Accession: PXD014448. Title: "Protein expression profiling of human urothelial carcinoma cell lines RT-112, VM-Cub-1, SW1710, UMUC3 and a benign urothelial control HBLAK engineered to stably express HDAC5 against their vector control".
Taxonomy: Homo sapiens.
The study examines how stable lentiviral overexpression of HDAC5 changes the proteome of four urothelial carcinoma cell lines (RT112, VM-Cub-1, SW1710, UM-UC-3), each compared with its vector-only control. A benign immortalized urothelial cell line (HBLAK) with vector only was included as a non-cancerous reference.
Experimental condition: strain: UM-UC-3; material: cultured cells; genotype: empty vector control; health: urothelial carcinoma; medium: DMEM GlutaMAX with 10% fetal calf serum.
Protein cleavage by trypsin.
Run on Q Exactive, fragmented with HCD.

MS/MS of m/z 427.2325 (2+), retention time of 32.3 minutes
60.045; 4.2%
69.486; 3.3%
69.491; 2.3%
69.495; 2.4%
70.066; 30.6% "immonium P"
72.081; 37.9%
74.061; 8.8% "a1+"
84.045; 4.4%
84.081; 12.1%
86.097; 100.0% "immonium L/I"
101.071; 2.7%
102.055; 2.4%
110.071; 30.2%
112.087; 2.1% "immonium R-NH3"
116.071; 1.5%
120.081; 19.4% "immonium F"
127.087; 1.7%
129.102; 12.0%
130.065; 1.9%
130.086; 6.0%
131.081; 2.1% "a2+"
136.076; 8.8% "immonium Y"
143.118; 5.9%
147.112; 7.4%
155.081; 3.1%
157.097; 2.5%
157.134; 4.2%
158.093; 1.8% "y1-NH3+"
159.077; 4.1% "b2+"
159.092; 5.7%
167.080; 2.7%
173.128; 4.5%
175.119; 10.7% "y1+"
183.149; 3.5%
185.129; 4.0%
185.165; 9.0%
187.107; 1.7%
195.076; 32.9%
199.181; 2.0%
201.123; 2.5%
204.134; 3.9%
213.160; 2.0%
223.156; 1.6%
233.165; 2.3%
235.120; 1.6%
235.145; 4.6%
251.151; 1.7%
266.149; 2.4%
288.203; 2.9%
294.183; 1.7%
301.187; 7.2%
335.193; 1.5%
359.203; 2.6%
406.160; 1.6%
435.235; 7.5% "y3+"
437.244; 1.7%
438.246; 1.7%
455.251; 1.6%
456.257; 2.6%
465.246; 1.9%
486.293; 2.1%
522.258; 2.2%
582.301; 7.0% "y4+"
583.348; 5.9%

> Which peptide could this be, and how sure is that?
TGIFPYR (high)

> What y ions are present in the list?
y1, y3 and y4.